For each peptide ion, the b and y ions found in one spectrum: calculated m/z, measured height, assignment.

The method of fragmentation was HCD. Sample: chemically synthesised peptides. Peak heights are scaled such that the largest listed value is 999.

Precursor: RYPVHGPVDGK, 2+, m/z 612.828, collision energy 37
m/z: 147.113; Int: 522 y1
m/z: 204.134; Int: 879 y2
m/z: 319.161; Int: 686 y3
m/z: 320.172; Int: 268 b2
m/z: 327.180; Int: 418 b5++
m/z: 355.690; Int: 999 b6++
m/z: 404.217; Int: 224 b7++
m/z: 404.719; Int: 104 y8++
m/z: 453.751; Int: 224 b8++
m/z: 511.264; Int: 507 b9++
m/z: 515.282; Int: 388 y5
m/z: 516.293; Int: 731 b4
m/z: 539.775; Int: 75 b10++
m/z: 572.304; Int: 537 y6
m/z: 653.352; Int: 984 b5
m/z: 709.363; Int: 253 y7
m/z: 710.373; Int: 745 b6
m/z: 807.426; Int: 75 b7
m/z: 808.431; Int: 60 y8
m/z: 905.484; Int: 75 y9
m/z: 906.494; Int: 134 b8
m/z: 1021.521; Int: 567 b9

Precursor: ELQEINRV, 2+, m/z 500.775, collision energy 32
m/z: 118.086; Int: 20 y1
m/z: 243.134; Int: 70 b2
m/z: 251.161; Int: 30 y4++
m/z: 274.187; Int: 110 y2
m/z: 379.711; Int: 30 y6++
m/z: 388.230; Int: 639 y3
m/z: 501.314; Int: 749 y4
m/z: 630.357; Int: 999 y5
m/z: 758.416; Int: 739 y6
m/z: 871.500; Int: 20 y7

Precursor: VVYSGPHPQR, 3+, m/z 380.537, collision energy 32
m/z: 175.119; Int: 160 y1
m/z: 199.144; Int: 130 b2
m/z: 269.148; Int: 160 y4++
m/z: 303.178; Int: 40 y2
m/z: 317.675; Int: 150 y5++
m/z: 346.185; Int: 260 y6++
m/z: 389.701; Int: 440 y7++
m/z: 400.230; Int: 999 y3
m/z: 471.233; Int: 300 y8++
m/z: 520.767; Int: 40 y9++
m/z: 537.289; Int: 170 y4
m/z: 634.342; Int: 160 y5
m/z: 691.363; Int: 300 y6
m/z: 778.395; Int: 420 y7
m/z: 941.459; Int: 40 y8

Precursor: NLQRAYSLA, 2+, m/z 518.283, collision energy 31
m/z: 203.139; Int: 260 y2
m/z: 228.134; Int: 130 b2
m/z: 290.171; Int: 70 y3
m/z: 417.217; Int: 220 b7++
m/z: 583.331; Int: 100 b5
m/z: 680.373; Int: 80 y6
m/z: 746.394; Int: 350 b6
m/z: 808.431; Int: 539 y7
m/z: 833.426; Int: 999 b7
m/z: 946.510; Int: 140 b8

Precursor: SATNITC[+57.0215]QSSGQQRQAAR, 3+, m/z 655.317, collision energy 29
m/z: 159.076; Int: 80 b2
m/z: 175.119; Int: 20 y1
m/z: 260.124; Int: 30 b3
m/z: 374.167; Int: 40 b4
m/z: 457.749; Int: 10 y8++
m/z: 487.251; Int: 50 b5
m/z: 501.265; Int: 30 y9++
m/z: 544.781; Int: 90 y10++
m/z: 608.811; Int: 110 y11++
m/z: 688.826; Int: 300 y12++
m/z: 739.350; Int: 999 y13++
m/z: 795.892; Int: 260 y14++
m/z: 852.913; Int: 240 y15++
m/z: 895.416; Int: 30 b17++
m/z: 903.437; Int: 160 y16++

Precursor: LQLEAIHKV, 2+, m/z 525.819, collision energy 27
m/z: 118.086; Int: 20 y1
m/z: 242.150; Int: 659 b2
m/z: 246.181; Int: 90 y2
m/z: 348.706; Int: 10 y6++
m/z: 355.234; Int: 80 b3
m/z: 383.240; Int: 130 y3
m/z: 405.248; Int: 40 y7++
m/z: 467.279; Int: 60 b8++
m/z: 469.277; Int: 130 y8++
m/z: 484.277; Int: 20 b4
m/z: 496.324; Int: 30 y4
m/z: 555.314; Int: 20 b5
m/z: 567.361; Int: 110 y5
m/z: 668.398; Int: 20 b6
m/z: 696.404; Int: 250 y6
m/z: 809.488; Int: 999 y7
m/z: 933.552; Int: 10 b8
m/z: 937.547; Int: 60 y8

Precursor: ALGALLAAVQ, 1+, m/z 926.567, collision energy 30
m/z: 147.076; Int: 50 y1
m/z: 185.128; Int: 50 b2
m/z: 242.150; Int: 320 b3
m/z: 313.187; Int: 619 b4
m/z: 426.271; Int: 999 b5
m/z: 539.355; Int: 460 b6
m/z: 610.392; Int: 529 b7
m/z: 681.429; Int: 470 b8
m/z: 780.498; Int: 100 b9